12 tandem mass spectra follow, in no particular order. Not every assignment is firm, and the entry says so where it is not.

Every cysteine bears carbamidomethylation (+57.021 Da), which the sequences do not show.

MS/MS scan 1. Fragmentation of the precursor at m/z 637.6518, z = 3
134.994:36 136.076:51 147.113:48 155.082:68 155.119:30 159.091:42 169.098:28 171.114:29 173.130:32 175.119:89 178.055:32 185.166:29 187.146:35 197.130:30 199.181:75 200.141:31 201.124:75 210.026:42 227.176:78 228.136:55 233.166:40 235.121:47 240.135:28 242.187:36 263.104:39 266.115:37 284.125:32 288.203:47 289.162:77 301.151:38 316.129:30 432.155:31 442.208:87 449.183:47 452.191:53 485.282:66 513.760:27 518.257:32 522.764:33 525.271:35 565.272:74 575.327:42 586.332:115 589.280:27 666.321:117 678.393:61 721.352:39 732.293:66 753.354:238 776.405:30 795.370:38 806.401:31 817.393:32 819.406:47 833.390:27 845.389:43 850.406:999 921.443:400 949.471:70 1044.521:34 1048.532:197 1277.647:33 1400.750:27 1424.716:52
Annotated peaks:
mz,ion
159.09,imm W
169.10,int(AP)
175.12,y(1)+
200.14,int(KA)
242.19,int(IK)
263.10,int(FD)
284.13,b(2)-NH3+
289.16,y(2)+
301.15,b(2)+
316.13,int(EW)
449.18,int(WFD)
522.76,b(8)-NH3++
525.27,y(9)++
565.27,y(4)+
666.32,y(5)+
732.29,b(5)-NH3+
753.35,y(6)+
845.39,b(6)-NH3+
850.41,y(7)+
921.44,y(8)+
1044.52,b(8)-NH3+
1277.65,y(11)+
1424.72,y(12)+
Candidate: (carb)-KEWFDIKAPSTFENR
Assignment confidence: good, 90%
Molecular formula: C87H127N23O26
Calculated monoisotopic mass: 1909.9323 Da
Precursor error: +0.7 ppm

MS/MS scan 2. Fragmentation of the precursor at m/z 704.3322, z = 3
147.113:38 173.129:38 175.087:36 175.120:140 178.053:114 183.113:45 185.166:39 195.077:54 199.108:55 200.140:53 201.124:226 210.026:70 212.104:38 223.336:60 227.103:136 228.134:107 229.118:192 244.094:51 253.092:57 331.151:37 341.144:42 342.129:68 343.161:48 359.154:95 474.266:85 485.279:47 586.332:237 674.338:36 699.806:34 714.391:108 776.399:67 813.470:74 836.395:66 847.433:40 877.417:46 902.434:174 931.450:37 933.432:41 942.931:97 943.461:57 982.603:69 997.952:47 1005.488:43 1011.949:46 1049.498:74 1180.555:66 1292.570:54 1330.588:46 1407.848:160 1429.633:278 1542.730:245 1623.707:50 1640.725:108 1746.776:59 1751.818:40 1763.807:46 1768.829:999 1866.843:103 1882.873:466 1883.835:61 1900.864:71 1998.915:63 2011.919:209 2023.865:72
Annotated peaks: no ion series assigned
Candidate: no confident match

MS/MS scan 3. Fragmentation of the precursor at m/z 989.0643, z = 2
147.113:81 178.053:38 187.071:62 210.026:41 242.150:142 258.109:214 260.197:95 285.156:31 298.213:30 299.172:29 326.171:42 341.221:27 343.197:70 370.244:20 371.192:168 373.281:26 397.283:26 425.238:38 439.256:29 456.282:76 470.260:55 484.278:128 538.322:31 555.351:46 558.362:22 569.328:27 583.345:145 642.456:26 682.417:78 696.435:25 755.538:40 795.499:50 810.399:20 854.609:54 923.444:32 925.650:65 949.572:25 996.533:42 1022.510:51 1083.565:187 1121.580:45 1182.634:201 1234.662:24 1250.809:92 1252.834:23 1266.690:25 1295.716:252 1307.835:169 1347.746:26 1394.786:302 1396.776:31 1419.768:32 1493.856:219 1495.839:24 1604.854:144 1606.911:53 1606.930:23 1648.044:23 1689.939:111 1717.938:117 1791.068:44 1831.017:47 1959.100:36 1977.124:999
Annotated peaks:
mz,ion
147.11,y(1)+
187.07,b(2)+
258.11,b(3)+
260.20,y(2)+
298.21,int(ALL)
299.17,int(ANI)
341.22,int(NII)
343.20,a(4)+
371.19,b(4)+
373.28,y(3)+
397.28,int(ALLV)
456.28,a(5)+
484.28,b(5)+
555.35,a(6)+
558.36,y(5)+
583.35,b(6)+
682.42,b(7)+
795.50,b(8)+
996.53,y(9)+
1083.57,y(10)+
1182.63,y(11)+
1295.72,y(12)+
1394.79,y(13)+
1419.77,b(14)+
1493.86,y(14)+
1604.85,b(16)+
1606.93,y(15)+
1689.94,a(17)+
1717.94,b(17)+
1791.07,y(17)+
1831.02,b(18)+
1977.12,p+
Candidate: GEALLVVLVSSVTEANIIK with a sodium ion in place of a proton (+21.982 Da); the site is not settled
Assignment confidence: good, 90%
Organism: Saccharomyces cerevisiae

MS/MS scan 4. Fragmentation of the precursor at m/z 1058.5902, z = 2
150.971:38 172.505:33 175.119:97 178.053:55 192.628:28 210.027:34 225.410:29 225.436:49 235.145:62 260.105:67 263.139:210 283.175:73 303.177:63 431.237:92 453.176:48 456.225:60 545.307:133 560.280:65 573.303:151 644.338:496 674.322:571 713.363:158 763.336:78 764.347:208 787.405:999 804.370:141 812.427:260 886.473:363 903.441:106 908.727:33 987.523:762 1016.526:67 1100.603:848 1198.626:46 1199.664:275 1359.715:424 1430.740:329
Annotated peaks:
mz,ion
175.12,y(1)+
260.11,int(CV)
303.18,y(2)+
431.24,y(3)+
560.28,y(4)+
674.32,y(5)+
787.41,y(6)+
886.47,y(7)+
987.52,y(8)+
1100.60,y(9)+
1199.66,y(10)+
1359.72,y(11)+
1430.74,y(12)+
Candidate: TVRKSIACVLTVINEQQR selected as M+1
Assignment confidence: firm, 99%
Molecular formula: C89H159N29O28S
Calculated monoisotopic mass: 2114.1630 Da
Organism: Saccharomyces cerevisiae

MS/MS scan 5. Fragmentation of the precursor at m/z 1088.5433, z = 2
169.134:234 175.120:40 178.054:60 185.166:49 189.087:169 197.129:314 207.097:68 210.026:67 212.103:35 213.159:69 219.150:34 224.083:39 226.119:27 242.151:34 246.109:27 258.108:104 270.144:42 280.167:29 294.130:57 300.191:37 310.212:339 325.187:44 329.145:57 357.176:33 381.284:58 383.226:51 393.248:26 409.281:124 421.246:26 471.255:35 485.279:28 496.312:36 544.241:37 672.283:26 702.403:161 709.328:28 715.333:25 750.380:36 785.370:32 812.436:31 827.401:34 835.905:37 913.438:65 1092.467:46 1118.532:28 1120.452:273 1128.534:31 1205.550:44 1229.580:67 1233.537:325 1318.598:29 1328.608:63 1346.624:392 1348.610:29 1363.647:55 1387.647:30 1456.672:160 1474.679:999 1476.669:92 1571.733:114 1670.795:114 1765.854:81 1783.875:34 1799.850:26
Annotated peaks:
mz,ion
169.13,int(PV-CO)
185.17,int(VL-CO)
189.09,y(2)-H2O+
197.13,int(PV)
207.10,y(2)+
213.16,int(VL)
226.12,int(QP)
242.15,int(LQ)
246.11,b(3)+
294.13,y(3)+
300.19,int(LVS)
310.21,int(PVL)
325.19,int(QPV)
329.15,b(4)-H2O+
409.28,int(PVLV)
496.31,int(PVLVS)
544.24,b(6)-H2O+
702.40,y(7)+
835.91,b(15)++
1120.45,b(10)+
1205.55,a(11)+
1233.54,b(11)+
1328.61,b(12)-H2O+
1346.62,b(12)+
1456.67,b(13)-H2O+
1474.68,b(13)+
1571.73,b(14)+
1670.80,b(15)+
1783.88,b(16)+
Candidate: SGTTNTYEEHILQPVLVSTS
Assignment confidence: firm, 99%
Molecular formula: C94H150N24O35
Calculated monoisotopic mass: 2175.0695 Da
Precursor error: +1.2 ppm
Organism: Saccharomyces cerevisiae
Peptide ends: one end was not made by the enzyme

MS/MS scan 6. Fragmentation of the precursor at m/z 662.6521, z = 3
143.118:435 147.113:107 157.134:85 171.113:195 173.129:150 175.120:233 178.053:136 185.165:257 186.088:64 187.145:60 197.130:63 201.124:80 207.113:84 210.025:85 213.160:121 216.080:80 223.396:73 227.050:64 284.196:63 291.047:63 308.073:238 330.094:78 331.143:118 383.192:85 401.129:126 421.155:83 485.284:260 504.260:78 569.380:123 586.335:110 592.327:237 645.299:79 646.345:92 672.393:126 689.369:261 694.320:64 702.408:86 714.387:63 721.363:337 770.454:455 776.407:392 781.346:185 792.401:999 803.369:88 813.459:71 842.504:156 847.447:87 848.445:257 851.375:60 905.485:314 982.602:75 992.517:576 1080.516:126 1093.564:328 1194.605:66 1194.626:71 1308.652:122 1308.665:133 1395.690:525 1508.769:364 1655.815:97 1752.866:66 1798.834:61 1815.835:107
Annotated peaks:
mz,ion
143.12,a(2)+
171.11,b(2)+
173.13,int(LS-CO)
175.12,y(1)+
201.12,int(LS)
308.07,int(CM(ox))
331.14,b(3)+
421.16,int(CM(ox)L)
504.26,y(3)-NH3+
592.33,y(4)+
721.36,y(5)+
792.40,y(6)+
905.49,y(7)+
992.52,y(8)+
1093.56,y(9)+
1194.61,y(10)+
1308.65,y(11)+
1395.69,y(12)+
1508.77,y(13)+
1655.82,y(14)+
1815.84,y(15)+
Candidate: AVCM(ox)LSNTTSIAEAW(diox)KR
Assignment confidence: good, 90%
Molecular formula: C82H136N24O29S2
Calculated monoisotopic mass: 1984.9346 Da
Precursor error: -0.1 ppm
Organism: Saccharomyces cerevisiae

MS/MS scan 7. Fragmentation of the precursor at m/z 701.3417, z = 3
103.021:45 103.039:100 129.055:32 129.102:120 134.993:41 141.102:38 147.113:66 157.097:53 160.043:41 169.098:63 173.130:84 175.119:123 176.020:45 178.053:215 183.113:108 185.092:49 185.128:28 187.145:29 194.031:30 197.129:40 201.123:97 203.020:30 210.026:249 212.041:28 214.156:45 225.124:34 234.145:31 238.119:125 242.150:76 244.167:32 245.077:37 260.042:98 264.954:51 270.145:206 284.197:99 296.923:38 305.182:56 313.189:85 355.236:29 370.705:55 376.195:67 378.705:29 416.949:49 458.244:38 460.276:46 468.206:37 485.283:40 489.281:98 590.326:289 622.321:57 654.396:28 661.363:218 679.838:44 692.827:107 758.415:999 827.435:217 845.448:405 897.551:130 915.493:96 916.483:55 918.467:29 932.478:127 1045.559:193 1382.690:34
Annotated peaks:
mz,ion
129.10,y(1)-H2O+
147.11,y(1)+
187.15,a(2)+
197.13,b(2)-H2O+
201.12,y(4)-NH3++
234.15,y(2)+
305.18,y(3)+
370.71,y(7)-H2O++
661.36,y(6)+
758.42,y(7)+
827.44,y(8)-H2O+
845.45,y(8)+
Candidate: ITRSGDDWIPDSPQDLASK selected as M+1
Assignment confidence: speculative, 35%

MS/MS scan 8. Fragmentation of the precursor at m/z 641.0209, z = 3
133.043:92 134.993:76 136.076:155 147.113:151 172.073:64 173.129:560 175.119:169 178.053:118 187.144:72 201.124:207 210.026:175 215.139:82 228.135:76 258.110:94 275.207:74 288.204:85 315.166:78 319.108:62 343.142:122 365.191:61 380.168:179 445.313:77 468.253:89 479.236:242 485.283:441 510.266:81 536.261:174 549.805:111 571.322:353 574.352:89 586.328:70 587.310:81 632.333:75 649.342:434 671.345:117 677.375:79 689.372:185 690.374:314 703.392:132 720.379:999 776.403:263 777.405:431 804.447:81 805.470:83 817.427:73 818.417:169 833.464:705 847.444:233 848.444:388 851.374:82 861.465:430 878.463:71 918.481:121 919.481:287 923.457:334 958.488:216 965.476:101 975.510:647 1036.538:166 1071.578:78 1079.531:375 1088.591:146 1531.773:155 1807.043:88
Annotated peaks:
mz,ion
147.11,y(1)+
172.07,b(1)+
275.21,y(2)+
365.19,int(AHVG)
380.17,b(3)+
445.31,y(4)+
479.24,b(4)+
536.26,b(5)+
574.35,y(5)+
649.34,b(6)+
703.39,y(6)+
720.38,b(7)+
804.45,y(7)+
805.47,a(8)+
833.46,b(8)+
861.47,y(8)+
958.49,y(9)-NH3+
975.51,y(9)+
1071.58,y(10)-NH3+
1088.59,y(10)+
Candidate: (carb)-QAHVGIALLNGTEEGLKK
Assignment confidence: good, 90%
Molecular formula: C83H141N25O27
Calculated monoisotopic mass: 1920.0429 Da
Precursor error: -1.0 ppm
Organism: Saccharomyces cerevisiae

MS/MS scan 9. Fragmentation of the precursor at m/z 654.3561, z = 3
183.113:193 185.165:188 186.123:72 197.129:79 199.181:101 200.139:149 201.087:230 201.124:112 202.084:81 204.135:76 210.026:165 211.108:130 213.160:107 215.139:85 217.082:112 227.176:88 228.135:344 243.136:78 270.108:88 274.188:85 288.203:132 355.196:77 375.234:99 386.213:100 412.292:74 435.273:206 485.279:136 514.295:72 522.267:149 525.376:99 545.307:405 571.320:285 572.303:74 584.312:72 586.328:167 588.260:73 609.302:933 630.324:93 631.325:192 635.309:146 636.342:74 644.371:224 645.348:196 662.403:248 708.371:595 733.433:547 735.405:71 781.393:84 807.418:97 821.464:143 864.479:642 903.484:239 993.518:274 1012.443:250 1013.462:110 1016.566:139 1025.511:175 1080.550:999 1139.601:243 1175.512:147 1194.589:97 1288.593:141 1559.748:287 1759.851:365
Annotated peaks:
mz,ion
186.12,b(2)+
375.23,y(3)+
412.29,b(4)+
522.27,y(4)+
525.38,b(5)+
545.31,y(5)-CH4SO+
609.30,y(5)+
644.37,y(6)-CH4SO+
708.37,y(6)+
1139.60,b(11)+
Candidate: GKLLIVDDNGNLVSM(ox)LSR selected as M+1
Assignment confidence: good, 90%
Molecular formula: C83H146N24O28S
Calculated monoisotopic mass: 1959.0459 Da

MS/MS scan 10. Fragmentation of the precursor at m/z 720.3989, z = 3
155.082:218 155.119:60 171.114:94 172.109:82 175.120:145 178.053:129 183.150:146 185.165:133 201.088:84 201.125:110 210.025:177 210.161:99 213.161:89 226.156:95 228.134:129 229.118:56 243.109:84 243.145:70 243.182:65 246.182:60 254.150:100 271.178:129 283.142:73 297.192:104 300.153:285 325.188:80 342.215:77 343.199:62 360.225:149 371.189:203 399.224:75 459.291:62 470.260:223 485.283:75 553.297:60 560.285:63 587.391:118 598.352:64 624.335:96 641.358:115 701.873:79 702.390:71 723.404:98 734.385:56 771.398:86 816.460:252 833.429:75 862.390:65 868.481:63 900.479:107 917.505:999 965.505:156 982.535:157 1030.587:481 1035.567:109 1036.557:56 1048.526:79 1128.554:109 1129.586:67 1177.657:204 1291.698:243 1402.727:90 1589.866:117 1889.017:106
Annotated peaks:
mz,ion
171.11,int(VA)
172.11,b(1)+
201.09,int(AE)
201.13,int(EV-CO)
228.13,int(VQ)
229.12,int(EV)
243.11,int(QN)
243.18,a(2)+
246.18,y(2)+
254.15,b(2)-NH3+
271.18,b(2)+
300.15,int(VAE)
325.19,b(3)-NH3+
342.22,b(3)+
343.20,y(3)-NH3+
360.23,y(3)+
399.22,int(VAEV)
459.29,y(4)+
553.30,b(5)-NH3+
587.39,y(5)+
624.34,b(6)-NH3+
641.36,b(6)+
701.87,y(12)-NH3++
723.40,b(7)-NH3+
816.46,y(7)+
868.48,b(8)+
900.48,b(16)++
917.51,y(8)+
965.51,b(9)-NH3+
982.54,b(9)+
1030.59,y(9)+
1129.59,b(10)+
1177.66,y(10)+
1291.70,y(11)+
1402.73,y(12)-NH3+
1589.87,y(14)+
1889.02,y(17)+
Candidate: (carb)-KVAEVAVQNFITNDKVNVK
Assignment confidence: good, 90%
Molecular formula: C95H159N27O30
Calculated monoisotopic mass: 2158.1746 Da
Precursor error: +0.1 ppm
Organism: Saccharomyces cerevisiae

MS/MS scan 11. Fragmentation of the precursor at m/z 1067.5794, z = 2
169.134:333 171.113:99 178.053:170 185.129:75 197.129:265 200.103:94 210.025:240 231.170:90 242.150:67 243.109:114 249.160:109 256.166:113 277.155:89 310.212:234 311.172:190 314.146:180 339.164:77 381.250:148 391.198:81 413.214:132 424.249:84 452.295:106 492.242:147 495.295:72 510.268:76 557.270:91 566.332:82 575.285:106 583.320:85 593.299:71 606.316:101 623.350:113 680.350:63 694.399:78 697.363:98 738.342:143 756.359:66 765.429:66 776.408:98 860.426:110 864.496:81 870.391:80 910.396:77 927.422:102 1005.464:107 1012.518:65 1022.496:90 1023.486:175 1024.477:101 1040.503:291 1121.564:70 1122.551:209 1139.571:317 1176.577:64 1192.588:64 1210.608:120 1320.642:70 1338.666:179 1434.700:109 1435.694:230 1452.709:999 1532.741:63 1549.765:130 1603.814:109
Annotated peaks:
mz,ion
169.13,int(PV-CO)
171.11,int(GI)
185.13,int(LA)
197.13,int(PV)
200.10,int(AQ)
231.17,y(2)+
242.15,int(AAV)
243.11,int(QN)
249.16,a(2)+
256.17,int(LAA)
277.16,b(2)+
310.21,int(PVL)
311.17,int(NPV)
314.15,int(AQN)
381.25,int(PVLA)
391.20,b(3)+
413.21,int(VAQN)
492.24,b(4)+
575.29,b(5)-H2O+
593.30,b(5)+
738.34,b(6)-H2O+
756.36,b(6)+
870.39,b(7)+
910.40,b(8)-NH3+
927.42,b(8)+
1022.50,b(9)-H2O+
1023.49,b(9)-NH3+
1040.50,b(9)+
1121.56,b(10)-H2O+
1122.55,b(10)-NH3+
1139.57,b(10)+
1192.59,b(11)-H2O+
1210.61,b(11)+
1338.67,b(12)+
1434.70,b(13)-H2O+
1435.69,b(13)-NH3+
1452.71,b(13)+
1532.74,b(14)-NH3+
1549.77,b(14)+
Candidate: YLNTTYNGIVAQNPVLAAVI
Assignment confidence: firm, 99%
Molecular formula: C98H156N24O29
Calculated monoisotopic mass: 2133.1470 Da
Precursor error: -1.3 ppm
Organism: Saccharomyces cerevisiae
Peptide ends: one end was not made by the enzyme

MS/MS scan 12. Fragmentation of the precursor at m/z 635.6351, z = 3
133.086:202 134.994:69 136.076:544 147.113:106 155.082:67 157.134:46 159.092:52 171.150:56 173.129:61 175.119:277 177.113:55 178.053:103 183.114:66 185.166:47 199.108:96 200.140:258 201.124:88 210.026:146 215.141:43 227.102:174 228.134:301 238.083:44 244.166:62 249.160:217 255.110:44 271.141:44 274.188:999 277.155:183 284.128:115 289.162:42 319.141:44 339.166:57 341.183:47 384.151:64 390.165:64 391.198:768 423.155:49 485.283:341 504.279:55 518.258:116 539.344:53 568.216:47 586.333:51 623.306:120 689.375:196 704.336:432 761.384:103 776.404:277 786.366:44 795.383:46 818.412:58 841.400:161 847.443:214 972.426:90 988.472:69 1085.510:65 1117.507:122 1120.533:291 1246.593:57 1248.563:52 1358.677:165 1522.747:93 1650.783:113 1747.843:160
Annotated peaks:
mz,ion
136.08,imm Y
159.09,imm W
175.12,y(1)+
255.11,b(3)+
274.19,y(2)+
384.15,b(4)+
390.17,int(PEY)
518.26,y(4)+
568.22,int(HWED)
623.31,y(9)++
704.34,y(5)+
761.38,y(11)++
841.40,y(6)+
988.47,y(7)+
1117.51,y(8)+
1358.68,y(10)+
1650.78,y(12)+
1747.84,y(13)+
Candidate: (carb)-GGPEYIKEFHWEDVR
Assignment confidence: good, 85%
Molecular formula: C87H121N23O26
Calculated monoisotopic mass: 1903.8853 Da
Precursor error: -1.0 ppm
Organism: Saccharomyces cerevisiae

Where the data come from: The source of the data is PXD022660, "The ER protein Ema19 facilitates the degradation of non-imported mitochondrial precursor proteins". The study covers Chlamydomonas reinhardtii and Saccharomyces cerevisiae. Protease: trypsin. What were the spectra measured on? Q Exactive HF. Processing: isotope clusters collapsed and converted to charge 1; other peaks left as measured.